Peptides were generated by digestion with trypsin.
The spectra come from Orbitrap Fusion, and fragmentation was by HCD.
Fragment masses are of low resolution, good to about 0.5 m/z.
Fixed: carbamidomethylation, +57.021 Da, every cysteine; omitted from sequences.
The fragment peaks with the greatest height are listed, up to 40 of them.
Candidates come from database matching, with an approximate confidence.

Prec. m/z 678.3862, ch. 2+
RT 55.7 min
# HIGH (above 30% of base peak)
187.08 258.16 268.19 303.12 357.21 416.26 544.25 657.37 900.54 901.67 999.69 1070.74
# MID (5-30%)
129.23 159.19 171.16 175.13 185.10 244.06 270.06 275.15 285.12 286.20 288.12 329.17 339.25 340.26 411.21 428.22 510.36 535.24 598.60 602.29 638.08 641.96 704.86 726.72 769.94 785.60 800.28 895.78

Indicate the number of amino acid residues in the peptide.
12 residues long.

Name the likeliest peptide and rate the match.
1. VSVAVDQLQLQR | firm

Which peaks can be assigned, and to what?
175.13,y1+
303.12,y2+
416.26,y3+
544.25,y4+
657.37,y5+
785.60,y6+
900.54,y7+
999.69,y8+
1070.74,y9+
187.08,b2+
286.20,b3+
357.21,b4+
285.12,y2-H2O+
268.19,b3-H2O+
339.25,b4-H2O+
159.19,a2+
258.16,a3+
329.17,a4+
428.22,a5+
901.67,y7+ isotope

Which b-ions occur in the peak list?
b2, b3 and b4.

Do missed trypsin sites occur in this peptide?
None were missed.